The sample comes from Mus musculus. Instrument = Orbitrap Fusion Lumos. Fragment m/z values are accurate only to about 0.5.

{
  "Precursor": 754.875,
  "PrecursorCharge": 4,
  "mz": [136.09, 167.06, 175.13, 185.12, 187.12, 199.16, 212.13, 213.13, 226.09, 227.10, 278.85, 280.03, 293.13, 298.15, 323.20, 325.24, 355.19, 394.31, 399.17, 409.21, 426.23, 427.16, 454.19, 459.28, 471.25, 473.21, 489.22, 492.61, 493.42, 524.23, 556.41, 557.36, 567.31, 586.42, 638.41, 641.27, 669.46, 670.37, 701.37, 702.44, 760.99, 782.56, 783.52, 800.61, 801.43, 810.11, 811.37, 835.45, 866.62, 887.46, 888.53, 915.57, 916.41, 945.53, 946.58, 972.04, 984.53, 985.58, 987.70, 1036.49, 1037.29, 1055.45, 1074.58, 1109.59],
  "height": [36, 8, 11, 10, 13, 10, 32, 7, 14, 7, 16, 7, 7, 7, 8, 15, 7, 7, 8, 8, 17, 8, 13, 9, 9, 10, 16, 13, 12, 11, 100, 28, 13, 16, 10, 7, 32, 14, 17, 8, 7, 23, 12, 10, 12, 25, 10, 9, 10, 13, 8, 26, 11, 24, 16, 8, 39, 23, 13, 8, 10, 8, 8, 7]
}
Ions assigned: y1 = 175.13, y4 = 459.28, y5 = 556.41, y5^2 = 278.85, y6 = 669.46, y7 = 782.56, y8 = 945.53, y9 = 1074.58, b2 = 187.12, b4 = 524.23, b7 = 835.45, b14^2 = 810.11, b16^2 = 915.57, b17^2 = 972.04, b18^2 = 1036.49, b3-H2O = 325.24, b4-H3PO4 = 426.23, b10-H3PO4 = 1109.59, b14-H3PO4^2 = 760.99, b16-H3PO4^2 = 866.62, b18-H3PO4^2 = 987.70, Imm-Y = 136.09, y5 iso1 = 557.36, y6 iso1 = 670.37, y7 iso1 = 783.52, y8 iso1 = 946.58
Top hit: GERT[+79.9663]PVDDKEPQSVPNIEYLLPNIGR
Confidence: high
Chemical formula: C128H207N36O46P
Backbone bonds with an ion: 12 of 25
Source protein: Rho GTPase-activating protein 23 (Arhgap23, Q69ZH9)
Residues: 1100-1125
Taxon: Mus musculus
Order taken from the database: G1-E2, R3-T4, P5-D7, D8-V14, P15-N16, N23-G25